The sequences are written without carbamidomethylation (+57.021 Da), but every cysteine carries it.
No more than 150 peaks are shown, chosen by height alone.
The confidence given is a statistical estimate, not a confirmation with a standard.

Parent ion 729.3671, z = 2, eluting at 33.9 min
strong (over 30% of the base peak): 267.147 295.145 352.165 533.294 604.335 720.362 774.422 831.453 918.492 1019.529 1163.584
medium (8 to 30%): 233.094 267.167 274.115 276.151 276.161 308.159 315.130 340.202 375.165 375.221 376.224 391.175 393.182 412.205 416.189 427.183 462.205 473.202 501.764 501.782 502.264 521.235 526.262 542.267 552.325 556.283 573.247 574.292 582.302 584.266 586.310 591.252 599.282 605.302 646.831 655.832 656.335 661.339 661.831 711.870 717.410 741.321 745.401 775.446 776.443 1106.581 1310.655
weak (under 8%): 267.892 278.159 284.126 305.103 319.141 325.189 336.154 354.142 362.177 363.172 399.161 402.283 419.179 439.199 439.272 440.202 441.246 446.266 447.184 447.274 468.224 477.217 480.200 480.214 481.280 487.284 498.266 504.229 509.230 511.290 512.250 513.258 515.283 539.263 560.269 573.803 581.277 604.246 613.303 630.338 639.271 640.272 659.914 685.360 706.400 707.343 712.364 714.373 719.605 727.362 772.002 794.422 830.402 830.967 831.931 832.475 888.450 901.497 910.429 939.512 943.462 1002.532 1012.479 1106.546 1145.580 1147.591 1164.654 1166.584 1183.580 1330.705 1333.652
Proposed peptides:
  FFGSTSGGIASAVEK, 99%
Elemental formula: C65H100N16O22
Intensity explained: 54%
Bonds covered: 13 of 14
Protein: DUF1134 domain-containing protein (BruAb1_1583, Q57BS6)
Residues: 53-67
Neutral mass: 1456.720 Da
Peak identities:
ion	m/z
a2	267.15
y2	276.15
b2	295.15
b3	352.17
y3	375.22
b4	439.20
y4	446.27
y11-NH3(2+)	501.76
y11-NH3(2+)+i	502.26
y5-H2O	515.28
y5	533.29
y13(2+)	582.30
y6-H2O	586.31
y6	604.34
y14-H2O(2+)	646.83
y14(2+)	655.83
y14(2+)+i	656.34
y7	717.41
p-H2O(2+)	720.36
b8	741.32
y8	774.42
y9	831.45
y10	918.49
b11	1012.48
y11	1019.53
y12	1106.58
y13-H2O	1145.58
y13	1163.58
y14	1310.66

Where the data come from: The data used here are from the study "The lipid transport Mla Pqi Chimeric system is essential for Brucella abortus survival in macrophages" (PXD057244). The material is from Brucella abortus. Digested with trypsin. For these measurements the instrument was timsTOF Pro.